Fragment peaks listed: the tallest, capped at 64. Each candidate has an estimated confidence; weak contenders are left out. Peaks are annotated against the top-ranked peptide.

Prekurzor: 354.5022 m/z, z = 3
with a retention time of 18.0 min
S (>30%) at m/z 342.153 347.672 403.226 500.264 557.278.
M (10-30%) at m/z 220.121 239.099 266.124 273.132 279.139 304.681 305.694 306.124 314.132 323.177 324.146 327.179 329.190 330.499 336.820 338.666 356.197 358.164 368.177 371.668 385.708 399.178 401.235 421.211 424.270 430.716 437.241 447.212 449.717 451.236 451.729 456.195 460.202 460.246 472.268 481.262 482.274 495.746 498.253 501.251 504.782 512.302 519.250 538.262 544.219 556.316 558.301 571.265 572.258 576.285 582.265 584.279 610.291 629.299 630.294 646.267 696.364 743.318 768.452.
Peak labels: 500.264 (y4) | 557.278 (y5) | 279.139 (y5++) | 347.672 (y6++) | 421.211 (y7++) | 449.717 (y8++) | 338.666 (y6-H2O++) | 342.153 (internal GFH) | 399.178 (internal GFHG)
Proposed sequence: YGFHGTSHR
Estimated probability: 99%
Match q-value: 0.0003
Protein match: Acetate kinase (ackA, A0A5C6L1Q2)
Position in protein: 177-185

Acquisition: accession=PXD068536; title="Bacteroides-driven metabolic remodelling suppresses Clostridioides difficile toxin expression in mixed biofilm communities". Sample: Phocaeicola dorei CL02T00C15. Sample conditions: strain: CL02T00C15; medium: SAB+ broth. Protease: trypsin. Acquisition instrument: timsTOF Pro.